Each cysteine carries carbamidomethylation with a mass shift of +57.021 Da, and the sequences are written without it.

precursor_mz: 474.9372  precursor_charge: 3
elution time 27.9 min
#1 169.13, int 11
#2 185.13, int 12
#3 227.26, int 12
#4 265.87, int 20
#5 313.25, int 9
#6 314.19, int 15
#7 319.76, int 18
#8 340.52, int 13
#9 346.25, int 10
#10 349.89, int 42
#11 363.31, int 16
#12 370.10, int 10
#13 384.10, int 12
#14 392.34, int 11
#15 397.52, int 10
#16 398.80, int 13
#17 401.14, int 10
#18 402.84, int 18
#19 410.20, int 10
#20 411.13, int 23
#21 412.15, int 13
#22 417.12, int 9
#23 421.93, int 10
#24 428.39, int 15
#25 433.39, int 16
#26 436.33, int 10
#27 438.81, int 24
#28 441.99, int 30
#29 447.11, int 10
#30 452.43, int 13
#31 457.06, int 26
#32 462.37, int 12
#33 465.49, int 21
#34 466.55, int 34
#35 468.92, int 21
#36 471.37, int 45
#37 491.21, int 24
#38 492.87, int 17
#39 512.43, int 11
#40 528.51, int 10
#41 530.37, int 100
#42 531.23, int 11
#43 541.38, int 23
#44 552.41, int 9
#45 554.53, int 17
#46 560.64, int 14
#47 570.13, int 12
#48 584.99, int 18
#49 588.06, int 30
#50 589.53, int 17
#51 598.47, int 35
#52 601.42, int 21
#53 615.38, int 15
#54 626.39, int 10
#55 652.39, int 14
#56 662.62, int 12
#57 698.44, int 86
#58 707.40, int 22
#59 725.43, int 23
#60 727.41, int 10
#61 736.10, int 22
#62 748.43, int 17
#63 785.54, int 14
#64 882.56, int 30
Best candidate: VKSPEPSPAPSKAK
Match confidence: 0.99
Mods: none | Calculated monoisotopic mass: 1421.7878 Da | Precursor mass error: +1.4 ppm | Precursor neutral mass: 1421.790 Da
Peak identities:
265.87,y(5)++
319.76,b(6)++
346.25,y(3)
349.89,y(7)++
363.31,b(7)++
433.39,y(4)
441.99,y(9)++ or y(13)+++
530.37,y(5)
531.23,y(5) iso1
541.38,b(5)
598.47,y(12)++
601.42,y(6)
662.62,y(13)++
698.44,y(7)
707.40,b(7)-H2O
725.43,b(7)
785.54,y(8)
882.56,y(9)

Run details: Taxon: Pogona vitticeps. Proteins were proteolysed with trypsin. Instrument of acquisition: Orbitrap Fusion Lumos. MS2 resolution: low (0.5 m/z tolerance).